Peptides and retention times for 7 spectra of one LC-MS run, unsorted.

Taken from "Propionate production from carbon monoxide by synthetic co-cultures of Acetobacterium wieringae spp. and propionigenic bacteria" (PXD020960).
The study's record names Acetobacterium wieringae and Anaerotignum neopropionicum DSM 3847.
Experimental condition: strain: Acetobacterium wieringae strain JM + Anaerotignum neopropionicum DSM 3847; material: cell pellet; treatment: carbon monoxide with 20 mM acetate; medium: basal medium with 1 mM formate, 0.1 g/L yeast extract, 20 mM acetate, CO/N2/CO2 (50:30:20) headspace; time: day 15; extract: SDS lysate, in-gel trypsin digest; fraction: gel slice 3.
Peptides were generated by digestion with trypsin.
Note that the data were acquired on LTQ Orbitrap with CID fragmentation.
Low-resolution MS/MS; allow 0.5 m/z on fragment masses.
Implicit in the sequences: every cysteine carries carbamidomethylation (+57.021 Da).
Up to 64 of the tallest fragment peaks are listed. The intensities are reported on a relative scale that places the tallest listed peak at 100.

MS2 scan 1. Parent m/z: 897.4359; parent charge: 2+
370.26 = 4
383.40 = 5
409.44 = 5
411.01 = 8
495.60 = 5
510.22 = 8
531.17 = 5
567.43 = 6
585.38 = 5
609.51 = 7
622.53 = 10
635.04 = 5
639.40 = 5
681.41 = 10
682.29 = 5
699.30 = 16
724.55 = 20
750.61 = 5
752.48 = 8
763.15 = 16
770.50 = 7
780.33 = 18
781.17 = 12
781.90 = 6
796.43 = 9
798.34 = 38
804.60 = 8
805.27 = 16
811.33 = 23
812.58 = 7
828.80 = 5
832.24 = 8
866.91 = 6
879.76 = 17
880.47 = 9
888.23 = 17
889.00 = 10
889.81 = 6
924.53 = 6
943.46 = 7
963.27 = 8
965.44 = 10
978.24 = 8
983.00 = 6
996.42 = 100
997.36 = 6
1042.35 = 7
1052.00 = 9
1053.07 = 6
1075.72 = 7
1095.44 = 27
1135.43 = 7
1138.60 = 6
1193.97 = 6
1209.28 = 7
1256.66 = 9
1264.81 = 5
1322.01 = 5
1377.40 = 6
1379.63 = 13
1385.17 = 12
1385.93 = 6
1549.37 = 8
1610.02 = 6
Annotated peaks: 567.43 b6-H2O; 585.38 b6; 681.41 b7-H2O or y13-H2O^2+; 699.30 b7; 770.50 a8; 780.33 b8-H2O; 796.43 y15-H2O^2+; 798.34 b8; 805.27 y15^2+; 811.33 y7; 888.23 p-H2O^2+; 965.44 b10-H2O; 996.42 y9; 997.36 y9 13C; 1095.44 y10; 1256.66 b13; 1379.63 y13
Top hit: ALTEGLNVGQSDAEFDK [almost certain]
Elution time: 30.2 minutes

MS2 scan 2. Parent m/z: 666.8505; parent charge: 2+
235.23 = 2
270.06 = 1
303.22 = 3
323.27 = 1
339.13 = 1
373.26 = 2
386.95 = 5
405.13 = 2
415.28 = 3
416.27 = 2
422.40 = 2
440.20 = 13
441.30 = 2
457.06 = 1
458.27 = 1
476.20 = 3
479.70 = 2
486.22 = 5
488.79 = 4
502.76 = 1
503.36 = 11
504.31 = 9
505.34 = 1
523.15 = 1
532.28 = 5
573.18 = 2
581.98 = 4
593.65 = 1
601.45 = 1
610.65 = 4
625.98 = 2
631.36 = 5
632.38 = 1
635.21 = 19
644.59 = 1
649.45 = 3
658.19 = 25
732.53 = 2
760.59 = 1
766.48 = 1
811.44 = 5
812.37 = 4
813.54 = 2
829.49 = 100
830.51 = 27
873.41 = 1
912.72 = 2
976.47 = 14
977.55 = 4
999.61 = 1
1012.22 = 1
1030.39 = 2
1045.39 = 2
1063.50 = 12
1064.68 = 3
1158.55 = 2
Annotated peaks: 303.22 y2; 415.28 y7^2+; 416.27 y3; 476.20 a5; 488.79 y8^2+; 503.36 y4; 504.31 b5; 505.34 b5 13C; 532.28 y9^2+; 581.98 y10^2+; 631.36 y5; 632.38 y5 13C; 658.19 p-H2O^2+; 732.53 y6; 811.44 y7-H2O; 829.49 y7; 976.47 y8; 977.55 y8 13C; 1063.50 y9; 1064.68 y9 13C
Top hit: IGVSM(ox)PTQSLQR [almost certain]
Elution time: 19.6 minutes

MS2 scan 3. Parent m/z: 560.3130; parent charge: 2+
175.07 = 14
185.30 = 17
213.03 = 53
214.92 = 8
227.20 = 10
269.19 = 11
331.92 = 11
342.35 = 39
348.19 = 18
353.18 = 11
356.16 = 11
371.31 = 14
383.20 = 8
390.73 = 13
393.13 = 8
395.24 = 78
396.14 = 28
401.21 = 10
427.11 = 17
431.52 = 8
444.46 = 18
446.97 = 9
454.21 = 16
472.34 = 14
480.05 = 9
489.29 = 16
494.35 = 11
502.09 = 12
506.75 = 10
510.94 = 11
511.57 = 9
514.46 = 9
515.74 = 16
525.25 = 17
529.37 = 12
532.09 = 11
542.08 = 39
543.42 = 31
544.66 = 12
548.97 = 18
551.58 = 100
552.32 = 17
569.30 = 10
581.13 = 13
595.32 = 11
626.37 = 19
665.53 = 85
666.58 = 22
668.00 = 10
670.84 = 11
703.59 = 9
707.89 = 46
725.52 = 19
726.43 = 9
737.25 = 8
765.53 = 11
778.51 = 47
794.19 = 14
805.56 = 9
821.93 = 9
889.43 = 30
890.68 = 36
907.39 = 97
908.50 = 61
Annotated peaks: 175.07 y1; 185.30 a2; 213.03 b2; 342.35 b3; 395.24 y3; 396.14 y3 13C; 494.35 y4; 510.94 y9^2+; 551.58 p-H2O^2+; 569.30 b5; 626.37 b6; 665.53 y6; 666.58 y6 13C; 725.52 b7; 726.43 b7 13C; 765.53 b8-NH3; 778.51 y7; 907.39 y8; 908.50 y8 13C
Top hit: VLEINGVGYR [almost certain]
Elution time: 28.9 minutes

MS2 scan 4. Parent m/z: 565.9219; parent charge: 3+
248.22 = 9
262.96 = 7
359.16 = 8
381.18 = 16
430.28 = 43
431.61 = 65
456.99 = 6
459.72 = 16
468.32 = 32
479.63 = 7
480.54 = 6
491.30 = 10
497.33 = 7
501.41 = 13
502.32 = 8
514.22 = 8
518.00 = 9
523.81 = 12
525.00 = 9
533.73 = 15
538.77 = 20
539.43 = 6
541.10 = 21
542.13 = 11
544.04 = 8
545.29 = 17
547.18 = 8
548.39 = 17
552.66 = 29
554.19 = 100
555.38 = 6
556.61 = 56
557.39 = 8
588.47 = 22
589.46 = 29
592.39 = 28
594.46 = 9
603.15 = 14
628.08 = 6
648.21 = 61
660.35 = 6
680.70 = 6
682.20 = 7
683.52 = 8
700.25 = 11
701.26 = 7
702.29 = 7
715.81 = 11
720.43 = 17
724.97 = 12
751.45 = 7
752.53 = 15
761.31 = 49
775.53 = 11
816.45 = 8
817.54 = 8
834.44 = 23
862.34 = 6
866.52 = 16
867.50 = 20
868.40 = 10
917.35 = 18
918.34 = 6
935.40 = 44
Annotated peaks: 248.22 y2; 359.16 y3-H2O; 431.61 b7^2+; 468.32 y8^2+; 491.30 y4; 552.66 b9^2+; 592.39 y5; 594.46 b10-H2O^2+; 648.21 b5; 660.35 b11^2+; 715.81 b12-H2O^2+; 720.43 y6; 724.97 b12^2+; 761.31 b6; 775.53 b13^2+; 834.44 y7; 862.34 b7; 935.40 y8
Top hit: M(ox)EENQITNQTNETK [almost certain]
Elution time: 13.2 minutes

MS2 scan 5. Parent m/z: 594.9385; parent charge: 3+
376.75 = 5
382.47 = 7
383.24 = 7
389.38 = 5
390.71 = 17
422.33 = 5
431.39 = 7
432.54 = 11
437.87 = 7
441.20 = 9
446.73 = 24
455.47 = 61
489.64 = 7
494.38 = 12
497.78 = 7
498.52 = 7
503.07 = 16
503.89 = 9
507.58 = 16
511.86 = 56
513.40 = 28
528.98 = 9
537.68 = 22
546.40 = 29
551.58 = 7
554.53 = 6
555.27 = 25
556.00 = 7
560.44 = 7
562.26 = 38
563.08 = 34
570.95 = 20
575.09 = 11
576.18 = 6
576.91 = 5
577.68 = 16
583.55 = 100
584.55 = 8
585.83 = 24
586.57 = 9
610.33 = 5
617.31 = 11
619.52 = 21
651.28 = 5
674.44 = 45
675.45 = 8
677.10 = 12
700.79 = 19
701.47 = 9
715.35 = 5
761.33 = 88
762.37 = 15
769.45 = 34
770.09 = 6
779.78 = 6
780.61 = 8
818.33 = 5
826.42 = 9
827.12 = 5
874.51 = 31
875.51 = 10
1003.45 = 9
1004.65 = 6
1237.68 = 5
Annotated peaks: 390.71 b6^2+; 431.39 y3; 437.87 y8^2+; 455.47 b7^2+; 511.86 b8^2+; 513.40 y13^3+; 546.40 b4 or b9-H2O^2+; 555.27 b9^2+; 560.44 y4; 570.95 y10^2+; 575.09 b10-H2O^2+; 583.55 b10^2+; 617.31 y5; 619.52 y11^2+; 674.44 y6; 675.45 y6 13C; 677.10 b12^2+; 700.79 y12^2+; 761.33 y7; 769.45 y13^2+; 780.61 b6; 826.42 y14^2+; 874.51 y8; 875.51 y8 13C; 1003.45 y9; 1004.65 y9 13C; 1237.68 y11
Top hit: MNHYPHELSGGEQQR [almost certain]
Elution time: 14.8 minutes

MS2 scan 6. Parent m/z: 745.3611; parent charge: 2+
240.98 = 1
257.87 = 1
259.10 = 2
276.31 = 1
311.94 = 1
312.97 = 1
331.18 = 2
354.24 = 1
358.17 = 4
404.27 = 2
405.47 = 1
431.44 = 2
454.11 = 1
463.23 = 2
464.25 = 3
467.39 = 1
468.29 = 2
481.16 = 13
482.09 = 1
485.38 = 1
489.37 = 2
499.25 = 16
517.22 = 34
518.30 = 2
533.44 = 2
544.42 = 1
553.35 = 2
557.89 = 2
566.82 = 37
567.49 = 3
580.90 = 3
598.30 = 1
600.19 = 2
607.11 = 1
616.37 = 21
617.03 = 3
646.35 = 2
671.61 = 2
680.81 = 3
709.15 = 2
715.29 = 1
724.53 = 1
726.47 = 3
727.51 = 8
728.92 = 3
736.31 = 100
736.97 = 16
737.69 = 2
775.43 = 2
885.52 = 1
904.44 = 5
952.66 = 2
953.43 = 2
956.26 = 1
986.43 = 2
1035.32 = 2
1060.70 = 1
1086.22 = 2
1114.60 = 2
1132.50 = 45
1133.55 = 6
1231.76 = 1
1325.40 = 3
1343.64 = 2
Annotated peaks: 358.17 b3; 404.27 y3; 533.44 y4; 557.89 y9-H2O^2+; 566.82 y9^2+; 616.37 y10^2+; 680.81 y11^2+; 736.31 p-H2O^2+; 775.43 y6; 904.44 y7; 1114.60 y9-H2O; 1132.50 y9; 1133.55 y9 13C
Top hit: EEVPMEEIEKEK [almost certain]
Elution time: 24.8 minutes

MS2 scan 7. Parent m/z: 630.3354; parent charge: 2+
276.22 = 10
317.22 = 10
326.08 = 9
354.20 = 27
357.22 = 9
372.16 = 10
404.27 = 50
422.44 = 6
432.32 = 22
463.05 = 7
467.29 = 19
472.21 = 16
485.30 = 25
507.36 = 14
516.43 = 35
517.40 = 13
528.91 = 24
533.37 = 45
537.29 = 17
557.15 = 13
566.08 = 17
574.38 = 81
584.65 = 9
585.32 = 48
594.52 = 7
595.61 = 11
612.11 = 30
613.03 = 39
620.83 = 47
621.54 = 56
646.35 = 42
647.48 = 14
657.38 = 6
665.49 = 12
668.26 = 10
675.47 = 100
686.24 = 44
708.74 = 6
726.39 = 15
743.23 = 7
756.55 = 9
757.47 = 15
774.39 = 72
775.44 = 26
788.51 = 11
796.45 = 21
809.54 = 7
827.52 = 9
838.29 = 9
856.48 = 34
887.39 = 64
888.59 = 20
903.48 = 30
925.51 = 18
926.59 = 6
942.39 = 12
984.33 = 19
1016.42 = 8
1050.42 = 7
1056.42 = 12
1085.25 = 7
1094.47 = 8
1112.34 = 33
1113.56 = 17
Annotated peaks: 276.22 y2; 357.22 b3; 404.27 y3; 472.21 b4; 516.43 y9^2+; 574.38 y5; 585.32 b5; 621.54 p-H2O^2+; 657.38 y6-H2O; 668.26 b6-H2O; 675.47 y6; 686.24 b6; 726.39 b7-NH3; 788.51 y7; 856.48 b8; 903.48 y8
Top hit: DIQDITGIQTR [almost certain]
Elution time: 28.5 minutes